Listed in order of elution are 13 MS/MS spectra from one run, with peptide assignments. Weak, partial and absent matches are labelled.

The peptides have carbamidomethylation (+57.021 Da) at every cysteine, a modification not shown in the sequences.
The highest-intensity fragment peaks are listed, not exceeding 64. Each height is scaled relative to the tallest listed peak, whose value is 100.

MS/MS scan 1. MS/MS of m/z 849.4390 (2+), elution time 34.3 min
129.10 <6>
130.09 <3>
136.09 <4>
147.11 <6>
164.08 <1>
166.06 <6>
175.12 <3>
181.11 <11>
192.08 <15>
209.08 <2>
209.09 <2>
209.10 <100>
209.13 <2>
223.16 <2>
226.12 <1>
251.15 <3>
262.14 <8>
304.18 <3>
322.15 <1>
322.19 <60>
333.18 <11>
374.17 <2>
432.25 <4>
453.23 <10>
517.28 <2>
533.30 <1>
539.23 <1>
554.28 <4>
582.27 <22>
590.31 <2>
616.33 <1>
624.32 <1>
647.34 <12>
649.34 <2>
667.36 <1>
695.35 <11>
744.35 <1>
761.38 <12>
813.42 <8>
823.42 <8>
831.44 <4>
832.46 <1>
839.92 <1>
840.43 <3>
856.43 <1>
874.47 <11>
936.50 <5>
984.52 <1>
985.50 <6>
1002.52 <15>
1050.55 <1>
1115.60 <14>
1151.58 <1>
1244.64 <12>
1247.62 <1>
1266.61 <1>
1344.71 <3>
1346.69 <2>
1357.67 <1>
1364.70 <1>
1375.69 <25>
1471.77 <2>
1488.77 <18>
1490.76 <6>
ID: AHIMEIQLNGGTVADK via the M+1 peak
How sure: confident, 99%
Explained intensity: 87%
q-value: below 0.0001
Protein: 60S ribosomal protein L3 (PSYICH_LOCUS1851, A0A9P0CJ05)
Protein positions: 126-141
Species: Psylliodes chrysocephalus
Peak identities:
147.11  y1 +K
262.14  y2 +D
333.18  y3 +A
432.25  y4 +V
533.30  y5 +T
590.31  y6 +G
647.34  y7 +G
761.38  y8 +N
874.47  y9 +L
1002.52  y10 +Q
1115.60  y11 +I
1244.64  y12 +E
1375.69  y13 +M
1488.77  y14 +I
813.42  y15 2+ +H
209.10  b2 +AH
322.19  b3 +I
453.23  b4 +M
582.27  b5 +E
695.35  b6 +I
823.42  b7 +Q
936.50  b8 +L
1364.70  b13
129.10  y1-H2O
130.09  y1-NH3
744.35  y8-NH3
984.52  y10-H2O
985.50  y10-NH3
1357.67  y13-H2O
304.18  b3-H2O
1247.62  b12-H2O
624.32  b12-H2O 2+
1346.69  b13-H2O
181.11  a2
554.28  a5
667.36  a6
840.43  precursor-NH3 2+
223.16  internal-HI-CO
251.15  internal-HI
374.17  internal-IME

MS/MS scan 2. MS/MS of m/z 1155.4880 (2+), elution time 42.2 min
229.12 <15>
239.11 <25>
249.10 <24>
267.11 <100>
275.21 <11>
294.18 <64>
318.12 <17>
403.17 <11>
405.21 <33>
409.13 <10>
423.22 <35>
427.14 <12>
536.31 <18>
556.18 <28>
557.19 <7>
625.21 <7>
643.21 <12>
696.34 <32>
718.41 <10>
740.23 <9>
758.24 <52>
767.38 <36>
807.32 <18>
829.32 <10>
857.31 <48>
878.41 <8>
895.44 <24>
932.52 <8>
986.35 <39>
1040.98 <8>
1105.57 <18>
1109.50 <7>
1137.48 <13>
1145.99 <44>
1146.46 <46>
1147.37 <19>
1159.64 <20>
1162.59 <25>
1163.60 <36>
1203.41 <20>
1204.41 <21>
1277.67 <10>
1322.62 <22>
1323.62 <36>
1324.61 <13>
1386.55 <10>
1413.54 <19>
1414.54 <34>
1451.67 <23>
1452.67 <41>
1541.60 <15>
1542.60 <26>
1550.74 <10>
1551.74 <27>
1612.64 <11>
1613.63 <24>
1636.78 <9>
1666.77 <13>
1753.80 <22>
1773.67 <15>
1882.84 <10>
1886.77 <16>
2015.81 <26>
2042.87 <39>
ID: HECESDVECGPIQACIEFK via the M+2 peak
How sure: confident, 99%
Explained intensity: 71%
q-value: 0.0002
Protein: EGF-like domain-containing protein (PSYICH_LOCUS3499, A0A9P0G6Z4)
Protein positions: 222-240
Species: Psylliodes chrysocephalus
Peak identities:
294.18  y2 +FK
423.22  y3 +E
536.31  y4 +I
696.34  y5 +C
767.38  y6 +A
895.44  y7 +Q
1105.57  y9 +PI
1162.59  y10 +G
1322.62  y11 +C
1451.67  y12 +E
1550.74  y13 +V
267.11  b2 +HE
427.14  b3 +C
556.18  b4 +E
643.21  b5 +S
758.24  b6 +D
857.31  b7 +V
986.35  b8 +E
1203.41  b10 +CG
1413.54  b12 +PI
1541.60  b13 +Q
1612.64  b14 +A
405.21  y3-H2O
878.41  y7-NH3
249.10  b2-H2O
409.13  b3-H2O
625.21  b5-H2O
740.23  b6-H2O
239.11  a2
829.32  a7
229.12  internal-VE
1163.60  y10 iso1
1204.41  b10 iso1
1323.62  y11 iso1
1414.54  b12 iso1
1452.67  y12 iso1
1542.60  b13 iso1
1551.74  y13 iso1
1613.63  b14 iso1

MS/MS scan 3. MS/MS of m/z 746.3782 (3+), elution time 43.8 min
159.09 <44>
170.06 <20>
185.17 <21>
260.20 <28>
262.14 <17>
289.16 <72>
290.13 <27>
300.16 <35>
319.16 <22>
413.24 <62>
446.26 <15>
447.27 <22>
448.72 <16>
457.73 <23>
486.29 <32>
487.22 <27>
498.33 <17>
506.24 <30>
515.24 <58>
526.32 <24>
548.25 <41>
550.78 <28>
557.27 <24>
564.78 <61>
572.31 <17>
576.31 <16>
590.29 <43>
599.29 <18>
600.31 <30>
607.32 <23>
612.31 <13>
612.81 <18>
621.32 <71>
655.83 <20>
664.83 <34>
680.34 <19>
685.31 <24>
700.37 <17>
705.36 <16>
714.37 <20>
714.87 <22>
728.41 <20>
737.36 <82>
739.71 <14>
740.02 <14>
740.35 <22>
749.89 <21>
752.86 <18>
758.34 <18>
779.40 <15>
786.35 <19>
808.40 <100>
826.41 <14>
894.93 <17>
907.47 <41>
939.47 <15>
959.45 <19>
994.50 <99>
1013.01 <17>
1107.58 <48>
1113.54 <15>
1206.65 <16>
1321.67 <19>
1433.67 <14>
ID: RFEDHTKDVLSVAFSVDNR via the M+2 peak
How sure: confident, 99%
Explained intensity: 56%
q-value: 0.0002
Protein: Small ribosomal subunit protein RACK1 (PSYICH_LOCUS9786, A0A9P0D1D7)
Protein positions: 100-118
Species: Psylliodes chrysocephalus
Peak identities:
289.16  y2 +NR
590.29  y5 +SVD
737.36  y6 +F
808.40  y7 +A
907.47  y8 +V
994.50  y9 +S
1107.58  y10 +L
1206.65  y11 +V
1321.67  y12 +D
548.25  b4
685.31  b5 +H
786.35  b6 +T
457.73  b7 2+ +K
515.24  b8 2+ +D
564.78  b9 2+ +V
621.32  b10 2+ +L
664.83  b11 2+ +S
714.37  b12 2+ +V
749.89  b13 2+ +A
448.72  b7-H2O 2+
506.24  b8-H2O 2+
612.31  b10-H2O 2+
655.83  b11-H2O 2+
705.36  b12-H2O 2+
739.71  precursor-H2O 3+
612.81  b10-H2O 2+ iso1
714.87  b12 2+ iso1

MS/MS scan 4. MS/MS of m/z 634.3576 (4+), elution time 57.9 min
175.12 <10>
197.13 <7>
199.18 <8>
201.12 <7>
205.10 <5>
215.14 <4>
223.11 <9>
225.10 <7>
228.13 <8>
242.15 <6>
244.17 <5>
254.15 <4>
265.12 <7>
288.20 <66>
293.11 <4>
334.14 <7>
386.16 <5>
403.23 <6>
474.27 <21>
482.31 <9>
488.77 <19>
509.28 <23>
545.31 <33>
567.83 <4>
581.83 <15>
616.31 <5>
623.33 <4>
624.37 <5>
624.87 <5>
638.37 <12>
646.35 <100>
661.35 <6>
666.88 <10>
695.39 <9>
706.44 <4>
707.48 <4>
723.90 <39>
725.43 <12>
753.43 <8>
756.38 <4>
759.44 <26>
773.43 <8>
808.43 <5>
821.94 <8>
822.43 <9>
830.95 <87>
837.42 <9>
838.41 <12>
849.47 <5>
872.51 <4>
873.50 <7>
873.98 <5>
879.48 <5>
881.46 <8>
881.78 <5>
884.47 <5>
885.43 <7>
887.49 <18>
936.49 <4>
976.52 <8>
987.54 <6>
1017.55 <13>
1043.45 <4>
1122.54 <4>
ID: KPILAAIHSACIGGGVDLITAADIR via the M+2 peak
How sure: confident, 99%
Explained intensity: 65%
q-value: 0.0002
Protein: Delta(3,5)-Delta(2,4)-dienoyl-CoA isomerase, mitochondrial (PSYICH_LOCUS7650, A0A9P0GBH5)
Protein positions: 94-118
Species: Psylliodes chrysocephalus
Peak identities:
175.12  y1 +R
288.20  y2 +I
403.23  y3 +D
474.27  y4 +A
545.31  y5 +A
646.35  y6 +T
759.44  y7 +I
987.54  y9 +DL
707.48  b7
581.83  b11 2+
638.37  b12 2+ +I
666.88  b13 2+ +G
695.39  b14 2+ +G
723.90  b15 2+ +G
773.43  b16 2+ +V
830.95  b17 2+ +D
887.49  b18 2+ +L
821.94  b17-H2O 2+
822.43  b17-NH3 2+
197.13  internal-IT-H2O
215.14  internal-IT
225.10  internal-HS
228.13  internal-IGG

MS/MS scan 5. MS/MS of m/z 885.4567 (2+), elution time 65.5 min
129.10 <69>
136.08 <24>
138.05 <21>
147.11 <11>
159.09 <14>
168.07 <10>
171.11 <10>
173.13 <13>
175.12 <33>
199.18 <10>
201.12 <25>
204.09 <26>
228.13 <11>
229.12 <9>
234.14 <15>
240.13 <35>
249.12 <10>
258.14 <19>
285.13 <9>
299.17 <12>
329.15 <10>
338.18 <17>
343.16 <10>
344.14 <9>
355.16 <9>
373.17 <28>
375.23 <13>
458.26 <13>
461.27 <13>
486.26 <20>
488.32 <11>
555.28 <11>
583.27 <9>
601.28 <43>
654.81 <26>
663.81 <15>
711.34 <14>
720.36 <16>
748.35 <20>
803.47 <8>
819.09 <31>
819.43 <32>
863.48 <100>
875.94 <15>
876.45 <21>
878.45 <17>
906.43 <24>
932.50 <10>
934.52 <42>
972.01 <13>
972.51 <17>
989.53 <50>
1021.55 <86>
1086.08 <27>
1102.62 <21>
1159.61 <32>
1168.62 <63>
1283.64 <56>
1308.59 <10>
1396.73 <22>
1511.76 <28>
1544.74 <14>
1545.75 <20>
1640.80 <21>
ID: KEDLDFSAPFMLTVR via the M+1 peak
How sure: confident, 99%
Explained intensity: 55%
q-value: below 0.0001
Protein: type I protein arginine methyltransferase (PSYICH_LOCUS11237, A0A9P0D1L1)
Protein positions: 291-305
Species: Psylliodes chrysocephalus
Peak identities:
175.12  y1 +R
375.23  y3 +TV
488.32  y4 +L
863.48  y7 +PFM
934.52  y8 +A
1021.55  y9 +S
1168.62  y10 +F
1283.64  y11 +D
1396.73  y12 +L
1511.76  y13 +D
1640.80  y14 +E
258.14  b2 +KE
373.17  b3 +D
486.26  b4 +L
601.28  b5 +D
748.35  b6 +F
906.43  b8 +SA
240.13  b2-H2O
355.16  b3-H2O
583.27  b5-H2O
458.26  a4
720.36  a6
875.94  precursor-H2O 2+
876.45  precursor-NH3 2+
173.13  internal-TV-CO
201.12  internal-TV
229.12  internal-DL
344.14  internal-DLD

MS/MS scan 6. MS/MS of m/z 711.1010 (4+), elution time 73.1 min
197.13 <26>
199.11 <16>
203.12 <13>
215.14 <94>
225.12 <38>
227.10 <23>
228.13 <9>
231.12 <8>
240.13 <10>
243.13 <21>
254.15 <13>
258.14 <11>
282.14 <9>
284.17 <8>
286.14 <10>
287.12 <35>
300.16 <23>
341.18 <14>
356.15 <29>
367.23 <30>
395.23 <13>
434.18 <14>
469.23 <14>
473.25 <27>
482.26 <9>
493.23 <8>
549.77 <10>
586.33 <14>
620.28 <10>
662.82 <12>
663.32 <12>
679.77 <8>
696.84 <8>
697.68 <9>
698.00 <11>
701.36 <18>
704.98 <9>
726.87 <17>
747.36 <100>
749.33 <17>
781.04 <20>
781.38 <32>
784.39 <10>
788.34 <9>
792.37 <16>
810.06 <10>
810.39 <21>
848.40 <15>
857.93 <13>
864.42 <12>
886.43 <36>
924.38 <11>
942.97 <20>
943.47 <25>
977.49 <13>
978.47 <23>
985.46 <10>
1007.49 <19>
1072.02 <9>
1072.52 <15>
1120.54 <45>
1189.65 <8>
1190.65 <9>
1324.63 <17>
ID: ELGLSTPEELGFDKPELHVESVFHM via the M+1 peak
How sure: confident, 99%
Explained intensity: 73%
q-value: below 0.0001
Protein: Cytochrome c oxidase subunit 5A, mitochondrial (PSYICH_LOCUS12015, A0A9P0GJI6)
Protein positions: 127-151
Species: Psylliodes chrysocephalus
Peak identities:
287.12  y2 +HM
434.18  y3 +F
620.28  y5 +SV
749.33  y6 +E
848.40  y7 +V
985.46  y8 +H
493.23  y8 2+
549.77  y9 2+ +L
1324.63  y11 +PE
662.82  y11 2+
726.87  y12 2+ +K
784.39  y13 2+ +D
886.43  y15 2+ +GF
942.97  y16 2+ +L
1007.49  y17 2+ +E
1072.02  y18 2+ +E
1120.54  y19 2+ +P
747.36  y19 3+
781.04  y20 3+ +T
810.06  y21 3+ +S
243.13  b2 +EL
300.16  b3 +G
225.12  b2-H2O
282.14  b3-H2O
395.23  b4-H2O
482.26  b5-H2O
215.14  a2
199.11  internal-TP
227.10  internal-PE
240.13  internal-GLS-H2O
258.14  internal-GLS
286.14  internal-STP
341.18  internal-DKP
356.15  internal-PEE
469.23  internal-PEEL
663.32  y11 2+ iso1
781.38  y20 3+ iso1
810.39  y21 3+ iso1
943.47  y16 2+ iso1
1072.52  y18 2+ iso1

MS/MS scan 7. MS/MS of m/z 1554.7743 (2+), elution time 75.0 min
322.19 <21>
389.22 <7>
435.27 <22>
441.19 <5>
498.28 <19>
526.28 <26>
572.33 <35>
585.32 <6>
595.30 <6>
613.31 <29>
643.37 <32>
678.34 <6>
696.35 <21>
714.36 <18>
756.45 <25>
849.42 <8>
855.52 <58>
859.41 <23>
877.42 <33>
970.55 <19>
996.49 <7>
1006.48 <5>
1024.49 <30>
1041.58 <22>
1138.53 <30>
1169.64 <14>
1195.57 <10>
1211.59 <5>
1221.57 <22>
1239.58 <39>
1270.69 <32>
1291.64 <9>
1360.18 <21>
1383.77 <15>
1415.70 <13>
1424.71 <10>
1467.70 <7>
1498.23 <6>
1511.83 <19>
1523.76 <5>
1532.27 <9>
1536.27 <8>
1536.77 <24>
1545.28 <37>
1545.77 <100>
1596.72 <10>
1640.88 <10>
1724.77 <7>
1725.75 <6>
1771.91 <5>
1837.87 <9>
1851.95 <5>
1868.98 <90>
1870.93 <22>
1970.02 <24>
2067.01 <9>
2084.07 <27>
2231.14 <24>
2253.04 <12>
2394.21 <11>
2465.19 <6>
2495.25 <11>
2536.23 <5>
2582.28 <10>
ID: LFQHSTYFNTPMEQITQADVLAHLFR via the M+1 peak
How sure: confident, 99%
Explained intensity: 90%
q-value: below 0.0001
Protein: Uncharacterized protein (PSYICH_LOCUS1754, A0A9P0CJC7)
Protein positions: 89-114
Species: Psylliodes chrysocephalus
Peak identities:
322.19  y2 +FR
435.27  y3 +L
572.33  y4 +H
643.37  y5 +A
756.45  y6 +L
855.52  y7 +V
970.55  y8 +D
1041.58  y9 +A
1169.64  y10 +Q
1270.69  y11 +T
1383.77  y12 +I
1511.83  y13 +Q
1640.88  y14 +E
1771.91  y15 +M
1868.98  y16 +P
1970.02  y17 +T
2084.07  y18 +N
2231.14  y19 +F
2394.21  y20 +Y
2495.25  y21 +T
2582.28  y22 +S
1291.64  y22 2+
1360.18  y23 2+ +H
389.22  b3 +LFQ
526.28  b4 +H
613.31  b5 +S
714.36  b6 +T
877.42  b7 +Y
1024.49  b8 +F
1138.53  b9 +N
1239.58  b10 +T
1596.72  b13 +PME
1724.77  b14 +Q
1837.87  b15 +I
2253.04  b19
2465.19  b21 +VL
2536.23  b22 +A
1851.95  y16-NH3
1415.70  y24-NH3 2+
595.30  b5-H2O
696.35  b6-H2O
859.41  b7-H2O
1006.48  b8-H2O
1221.57  b10-H2O
498.28  a4
585.32  a5
849.42  a7
996.49  a8
1211.59  a10
1545.28  precursor-H2O 2+
1545.77  precursor-NH3 2+

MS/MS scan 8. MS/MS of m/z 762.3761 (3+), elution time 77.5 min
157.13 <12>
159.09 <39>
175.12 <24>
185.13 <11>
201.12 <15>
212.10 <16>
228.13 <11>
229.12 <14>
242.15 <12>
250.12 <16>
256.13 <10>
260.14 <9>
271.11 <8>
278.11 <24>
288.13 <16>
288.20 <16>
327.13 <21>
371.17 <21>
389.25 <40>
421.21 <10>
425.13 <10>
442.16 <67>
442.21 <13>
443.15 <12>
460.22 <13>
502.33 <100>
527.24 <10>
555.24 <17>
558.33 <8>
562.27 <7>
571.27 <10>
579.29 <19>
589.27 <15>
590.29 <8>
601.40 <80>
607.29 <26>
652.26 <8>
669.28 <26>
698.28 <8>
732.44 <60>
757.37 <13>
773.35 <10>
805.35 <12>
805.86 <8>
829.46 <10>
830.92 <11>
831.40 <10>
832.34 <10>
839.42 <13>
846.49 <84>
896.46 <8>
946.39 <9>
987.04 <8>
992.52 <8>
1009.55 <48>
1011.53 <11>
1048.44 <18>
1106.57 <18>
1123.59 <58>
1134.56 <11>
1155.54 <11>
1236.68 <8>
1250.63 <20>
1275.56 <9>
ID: WTTAFPNDDINYNMVLTLR via the M+1 peak
How sure: confident, 99%
Explained intensity: 77%
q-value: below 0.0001
Protein: C-type lectin domain-containing protein (PSYICH_LOCUS7453, A0A9P0CV82)
Protein positions: 121-139
Species: Psylliodes chrysocephalus
Peak identities:
175.12  y1 +R
288.20  y2 +L
389.25  y3 +T
502.33  y4 +L
601.40  y5 +V
732.44  y6 +M
846.49  y7 +N
1009.55  y8 +Y
1123.59  y9 +N
1236.68  y10 +I
839.42  y14 2+
288.13  b2 +WT
460.22  b4 +TA
607.29  b5 +F
1048.44  b9
1275.56  b11 +IN
829.46  y7-NH3
992.52  y8-NH3
1106.57  y9-NH3
371.17  b3-H2O
589.27  b5-H2O
260.14  a2
579.29  a5
201.12  internal-DI-CO
212.10  internal-PN
228.13  internal-IN
229.12  internal-DI
250.12  internal-NY-CO
278.11  internal-NY
327.13  internal-PND
421.21  internal-TTAF
442.16  internal-PNDD
555.24  internal-PNDDI
669.28  internal-PNDDIN
159.09  imm W

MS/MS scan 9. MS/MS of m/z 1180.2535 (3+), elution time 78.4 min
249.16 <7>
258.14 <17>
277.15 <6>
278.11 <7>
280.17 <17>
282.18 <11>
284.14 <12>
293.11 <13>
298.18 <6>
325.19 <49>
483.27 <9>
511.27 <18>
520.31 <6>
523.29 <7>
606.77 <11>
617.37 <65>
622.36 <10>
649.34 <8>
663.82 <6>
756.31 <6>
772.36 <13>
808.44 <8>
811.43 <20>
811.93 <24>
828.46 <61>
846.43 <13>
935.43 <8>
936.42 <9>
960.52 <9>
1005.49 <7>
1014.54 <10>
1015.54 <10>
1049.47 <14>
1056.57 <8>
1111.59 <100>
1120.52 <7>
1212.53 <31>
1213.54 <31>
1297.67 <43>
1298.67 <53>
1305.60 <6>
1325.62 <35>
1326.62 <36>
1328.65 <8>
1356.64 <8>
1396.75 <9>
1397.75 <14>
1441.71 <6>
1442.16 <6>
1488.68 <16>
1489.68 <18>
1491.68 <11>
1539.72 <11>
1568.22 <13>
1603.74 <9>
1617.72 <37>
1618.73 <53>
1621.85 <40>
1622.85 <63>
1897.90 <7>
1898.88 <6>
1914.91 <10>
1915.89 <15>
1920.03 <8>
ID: YIETHQYNYIYEPSLPQVWPWPNPPYIK via the M+3 peak
How sure: fairly confident, 85%
Lower-ranked matches: YIETHQYNYIYEPSLPQ(deam)VWPWPNPPYIK via the M+2 peak, doubtful, 15%
Either deamidation, or the instrument picked a heavier isotope.
Explained intensity: 82%
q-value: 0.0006
Protein: Malic enzyme (PSYICH_LOCUS2611, A0A9P0CCI7)
Protein positions: 575-602
Species: Psylliodes chrysocephalus
Peak identities (first sequence):
520.31  y4
617.37  y5 +P
828.46  y7 +PN
1014.54  y8 +W
1111.59  y9 +P
1297.67  y10 +W
649.34  y10 2+
1396.75  y11 +V
1621.85  y13 +PQ
811.43  y13 2+
277.15  b2 +YI
772.36  b6
935.43  b7 +Y
1049.47  b8 +N
1212.53  b9 +Y
606.77  b9 2+
1325.62  b10 +I
1488.68  b11 +Y
1617.72  b12 +E
1914.91  b15 +PSL
1015.54  y17-H2O 2+
249.16  a2
278.11  internal-YN
280.17  internal-PSL-H2O
284.14  internal-WP
293.11  internal-YE
298.18  internal-PSL
325.19  internal-PQV
511.27  internal-PQVW
523.29  internal-PSLPQ
622.36  internal-PSLPQV
811.93  y13 2+ iso1
1213.54  b9 iso1
1298.67  y10 iso1
1326.62  b10 iso1
1397.75  y11 iso1
1489.68  b11 iso1
1618.73  b12 iso1
1622.85  y13 iso1

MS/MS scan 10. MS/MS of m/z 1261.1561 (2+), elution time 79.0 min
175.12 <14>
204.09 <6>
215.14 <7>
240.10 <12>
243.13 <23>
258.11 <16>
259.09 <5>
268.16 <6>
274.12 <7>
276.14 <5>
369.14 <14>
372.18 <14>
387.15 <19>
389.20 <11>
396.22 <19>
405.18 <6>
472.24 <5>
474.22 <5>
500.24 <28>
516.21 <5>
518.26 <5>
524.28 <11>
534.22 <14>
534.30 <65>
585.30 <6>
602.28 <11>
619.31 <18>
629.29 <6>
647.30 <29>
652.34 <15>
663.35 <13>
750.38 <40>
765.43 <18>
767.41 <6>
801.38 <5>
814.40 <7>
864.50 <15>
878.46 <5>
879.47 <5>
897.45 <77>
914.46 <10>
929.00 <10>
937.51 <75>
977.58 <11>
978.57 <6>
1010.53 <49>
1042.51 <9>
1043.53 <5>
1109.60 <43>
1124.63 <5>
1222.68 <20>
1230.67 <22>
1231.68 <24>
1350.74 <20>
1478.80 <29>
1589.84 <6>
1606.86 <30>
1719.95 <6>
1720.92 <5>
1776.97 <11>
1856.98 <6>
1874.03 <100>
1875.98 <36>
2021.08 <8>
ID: IEEQFPGLQQQIVIFSEPYVR via the M+1 peak
How sure: confident, 99%
Explained intensity: 80%
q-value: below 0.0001
Protein: Uncharacterized protein (PSYICH_LOCUS15625, A0A9P0DFN3)
Protein positions: 88-108
Species: Psylliodes chrysocephalus
Peak identities:
175.12  y1 +R
534.30  y4 +PYV
663.35  y5 +E
750.38  y6 +S
897.45  y7 +F
1010.53  y8 +I
1109.60  y9 +V
1222.68  y10 +I
1350.74  y11 +Q
1478.80  y12 +Q
1606.86  y13 +Q
1719.95  y14 +L
1776.97  y15 +G
1874.03  y16 +P
937.51  y16 2+
2021.08  y17 +F
243.13  b2 +IE
372.18  b3 +E
500.24  b4 +Q
647.30  b5 +F
801.38  b7 +PG
914.46  b8 +L
1042.51  b9 +Q
1589.84  y13-NH3
1856.98  y16-NH3
929.00  y16-NH3 2+
629.29  b5-H2O
215.14  a2
472.24  a4
619.31  a5
240.10  internal-EQ-H2O
258.11  internal-EQ
259.09  internal-EE
268.16  internal-PGL
276.14  internal-QF
369.14  internal-EEQ-H2O
387.15  internal-EEQ
396.22  internal-PGLQ
405.18  internal-EQF
524.28  internal-PGLQQ
534.22  internal-EEQF
652.34  internal-PGLQQQ

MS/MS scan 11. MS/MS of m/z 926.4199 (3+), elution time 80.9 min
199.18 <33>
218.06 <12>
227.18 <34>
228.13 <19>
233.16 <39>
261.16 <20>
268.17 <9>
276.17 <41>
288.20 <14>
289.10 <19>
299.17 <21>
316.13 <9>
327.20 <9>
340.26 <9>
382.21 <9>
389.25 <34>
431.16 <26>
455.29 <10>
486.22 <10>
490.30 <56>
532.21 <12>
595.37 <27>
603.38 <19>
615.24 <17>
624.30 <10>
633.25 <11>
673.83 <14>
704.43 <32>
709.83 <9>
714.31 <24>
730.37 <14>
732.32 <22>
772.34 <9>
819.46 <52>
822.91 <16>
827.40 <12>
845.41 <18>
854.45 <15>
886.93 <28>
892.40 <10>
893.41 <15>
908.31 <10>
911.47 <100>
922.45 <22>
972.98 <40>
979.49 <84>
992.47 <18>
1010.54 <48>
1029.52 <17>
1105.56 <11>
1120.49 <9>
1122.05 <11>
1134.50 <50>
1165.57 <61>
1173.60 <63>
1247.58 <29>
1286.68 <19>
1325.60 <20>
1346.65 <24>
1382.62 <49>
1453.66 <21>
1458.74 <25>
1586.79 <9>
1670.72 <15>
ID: LFPMSDTTVLGCAGCWCDTLTLTR via the M+2 peak
How sure: fairly confident, 90%
Explained intensity: 42%
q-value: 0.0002
Protein: Proteasome subunit beta type (PSYICH_LOCUS8368, A0A9P0GCL9)
Protein positions: 64-87
Species: Psylliodes chrysocephalus
Peak identities:
276.17  y2 +TR
389.25  y3 +L
490.30  y4 +T
603.38  y5 +L
704.43  y6 +T
819.46  y7 +D
979.49  y8 +C
1165.57  y9 +W
1325.60  y10 +C
1382.62  y11 +G
1453.66  y12 +A
1670.72  y14 +GC
892.40  y15 2+ +L
261.16  b2 +LF
893.41  b8
992.47  b9 +V
1105.56  b10 +L
233.16  a2
289.10  internal-GCA
431.16  internal-PMSD
532.21  internal-PMSDT
633.25  internal-PMSDTT

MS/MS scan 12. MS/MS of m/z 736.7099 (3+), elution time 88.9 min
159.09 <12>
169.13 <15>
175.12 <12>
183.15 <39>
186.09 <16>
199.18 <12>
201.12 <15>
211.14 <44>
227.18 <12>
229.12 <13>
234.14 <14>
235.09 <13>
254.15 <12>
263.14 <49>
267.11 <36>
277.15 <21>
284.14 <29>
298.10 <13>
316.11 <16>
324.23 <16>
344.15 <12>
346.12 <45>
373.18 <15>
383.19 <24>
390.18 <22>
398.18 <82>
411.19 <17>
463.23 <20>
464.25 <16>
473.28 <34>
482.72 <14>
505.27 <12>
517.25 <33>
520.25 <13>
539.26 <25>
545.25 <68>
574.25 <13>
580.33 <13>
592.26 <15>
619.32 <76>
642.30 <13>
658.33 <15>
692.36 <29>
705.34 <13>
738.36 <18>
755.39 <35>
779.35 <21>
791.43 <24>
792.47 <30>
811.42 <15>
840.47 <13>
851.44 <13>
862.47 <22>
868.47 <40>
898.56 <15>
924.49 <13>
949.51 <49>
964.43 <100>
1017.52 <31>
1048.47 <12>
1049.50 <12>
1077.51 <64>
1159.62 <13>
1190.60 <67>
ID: EADIYLLDDPLSAVDIMVSK via the M+1 peak
How sure: confident, 99%
Explained intensity: 17%
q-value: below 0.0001
Protein: Uncharacterized protein (PSYICH_LOCUS1019, A0A9P0G3T6)
Protein positions: 553-572
Species: Psylliodes chrysocephalus
Peak identities:
234.14  y2 +SK
464.25  y4 +MV
692.36  y6 +DI
791.43  y7 +V
862.47  y8 +A
949.51  y9 +S
1159.62  y11 +PL
580.33  y11 2+
316.11  b3 +EAD
592.26  b5 +IY
705.34  b6 +L
1048.47  b9 +LDD
298.10  b3-H2O
411.19  b4-H2O
574.25  b5-H2O

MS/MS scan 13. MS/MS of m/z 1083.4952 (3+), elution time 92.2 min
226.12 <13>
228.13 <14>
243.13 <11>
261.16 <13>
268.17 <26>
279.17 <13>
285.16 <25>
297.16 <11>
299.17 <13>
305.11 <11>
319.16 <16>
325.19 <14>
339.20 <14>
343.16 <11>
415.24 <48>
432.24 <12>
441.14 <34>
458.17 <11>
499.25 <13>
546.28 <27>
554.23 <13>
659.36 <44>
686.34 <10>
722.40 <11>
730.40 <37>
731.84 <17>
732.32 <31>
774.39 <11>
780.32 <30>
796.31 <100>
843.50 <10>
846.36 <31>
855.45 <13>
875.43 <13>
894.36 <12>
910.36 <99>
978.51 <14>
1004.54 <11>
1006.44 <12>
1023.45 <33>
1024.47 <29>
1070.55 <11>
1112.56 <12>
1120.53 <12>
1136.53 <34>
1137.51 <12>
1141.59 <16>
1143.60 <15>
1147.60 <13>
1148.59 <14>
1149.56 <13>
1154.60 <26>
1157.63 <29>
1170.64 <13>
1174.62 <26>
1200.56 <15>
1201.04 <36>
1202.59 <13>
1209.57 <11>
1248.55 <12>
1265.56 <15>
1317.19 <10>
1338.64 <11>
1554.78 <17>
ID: IVMAMIDTACSSTVEEMLELLNPCMM(ox)NK via the M+1 peak
How sure: tentative, 45%
Lower-ranked matches: IVMAMIDTACSSTVEEMLELLNPCM(ox)MNK via the M+1 peak, tentative, 45%
Localization is not certain.
Protein: Uncharacterized protein (PSYICH_LOCUS2975, A0A9P0CKX7)
Protein positions: 126-153
Species: Psylliodes chrysocephalus
Peak identities (first sequence):
261.16  y2 +NK
796.31  y6
910.36  y7 +N
1023.45  y8 +L
1136.53  y9 +L
1265.56  y10 +E
415.24  b4
546.28  b5 +M
659.36  b6 +I
774.39  b7 +D
875.43  b8 +T
732.32  y6-CH4SO
846.36  y7-CH4SO
1248.55  y10-NH3
325.19  internal-LNP

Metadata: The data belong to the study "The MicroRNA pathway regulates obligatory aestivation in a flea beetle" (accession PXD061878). Taxonomy: Psylliodes chrysocephalus. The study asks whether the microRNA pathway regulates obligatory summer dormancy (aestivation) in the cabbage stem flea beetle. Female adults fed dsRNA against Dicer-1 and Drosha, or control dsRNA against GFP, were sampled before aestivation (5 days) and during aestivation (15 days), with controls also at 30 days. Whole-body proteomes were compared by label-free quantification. Whole bodies of four females pooled, urea/thiourea extraction, chloroform/methanol precipitation, trypsin digestion in RapiGest, C18 StageTip cleanup; nano-LC reversed phase on Q Exactive HF, data-dependent top-10 HCD, label-free quantification in MaxQuant. Conditions of this sample: material: whole body, adult females (pool of 4). The digestion used trypsin. Fragmented using HCD.